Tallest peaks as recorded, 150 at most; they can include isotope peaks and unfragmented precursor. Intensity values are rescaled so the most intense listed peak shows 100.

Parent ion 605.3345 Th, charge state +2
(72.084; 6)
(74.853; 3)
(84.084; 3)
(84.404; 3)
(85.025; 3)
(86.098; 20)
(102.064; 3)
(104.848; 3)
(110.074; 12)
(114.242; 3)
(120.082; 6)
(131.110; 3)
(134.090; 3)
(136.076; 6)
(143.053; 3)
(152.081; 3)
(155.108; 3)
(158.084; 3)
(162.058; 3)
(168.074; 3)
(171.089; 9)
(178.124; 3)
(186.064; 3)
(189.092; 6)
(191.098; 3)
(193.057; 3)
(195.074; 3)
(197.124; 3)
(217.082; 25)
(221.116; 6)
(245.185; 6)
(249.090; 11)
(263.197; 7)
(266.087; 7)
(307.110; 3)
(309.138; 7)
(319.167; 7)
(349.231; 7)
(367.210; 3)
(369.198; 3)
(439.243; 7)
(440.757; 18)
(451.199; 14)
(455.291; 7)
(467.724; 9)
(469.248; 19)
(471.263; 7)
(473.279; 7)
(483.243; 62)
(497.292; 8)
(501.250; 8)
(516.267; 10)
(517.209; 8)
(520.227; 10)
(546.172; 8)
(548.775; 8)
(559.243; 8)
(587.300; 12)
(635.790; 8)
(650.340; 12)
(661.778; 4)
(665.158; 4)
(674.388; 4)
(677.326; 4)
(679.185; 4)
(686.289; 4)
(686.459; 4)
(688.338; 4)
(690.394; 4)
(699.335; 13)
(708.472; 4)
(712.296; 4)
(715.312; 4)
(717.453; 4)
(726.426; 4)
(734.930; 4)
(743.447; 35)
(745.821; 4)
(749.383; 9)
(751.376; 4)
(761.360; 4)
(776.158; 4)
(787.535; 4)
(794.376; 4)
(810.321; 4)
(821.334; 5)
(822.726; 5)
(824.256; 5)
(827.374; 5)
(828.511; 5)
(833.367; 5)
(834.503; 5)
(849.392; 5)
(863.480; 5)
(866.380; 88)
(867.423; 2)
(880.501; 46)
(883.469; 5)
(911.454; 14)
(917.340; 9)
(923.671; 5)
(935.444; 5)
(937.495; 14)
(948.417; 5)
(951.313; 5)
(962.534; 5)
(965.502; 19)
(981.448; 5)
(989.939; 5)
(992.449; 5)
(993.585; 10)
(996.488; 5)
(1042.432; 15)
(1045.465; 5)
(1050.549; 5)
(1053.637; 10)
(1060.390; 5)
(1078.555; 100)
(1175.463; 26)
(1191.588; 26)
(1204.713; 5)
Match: SELHQRDVLL, probability 99%
Elemental formula: C52H88N16O17 | Monoisotopic mass: 1208.6513 Da | Backbone bonds with an ion: 6 of 9 | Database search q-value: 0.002 | Source protein: Tubulin-specific chaperone C (TBCC, Q15814) | Location: 199-208 | Taxon: Homo sapiens | Observed mass: 1208.654 Da | Residues whose order the peaks leave open: S1-E2, Q5-R6, D7-V8
Annotation: 245.185 = y2, 743.447 = y6, 880.501 = y7, 440.757 = y7 2+, 993.585 = y8, 497.292 = y8 2+, 217.082 = b2, 751.376 = b6, 483.243 = b8 2+, 1078.555 = b9, 726.426 = y6-NH3, 863.480 = y7-NH3, 849.392 = b7-NH3, 86.098 = Imm-L/I, 110.074 = Imm-H

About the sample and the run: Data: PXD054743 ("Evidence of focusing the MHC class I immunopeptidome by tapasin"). The sample material stems from Homo sapiens. Sample details: strain: LCL 721.220; material: B-lymphoblast cell line; genotype: HLA-B*44:05 with tapasin; extract: MHC class I immunoaffinity purified peptides, acid eluted; fraction: 6. The peptides were not produced by a protease digestion step. The instrument in this experiment was TripleTOF 5600.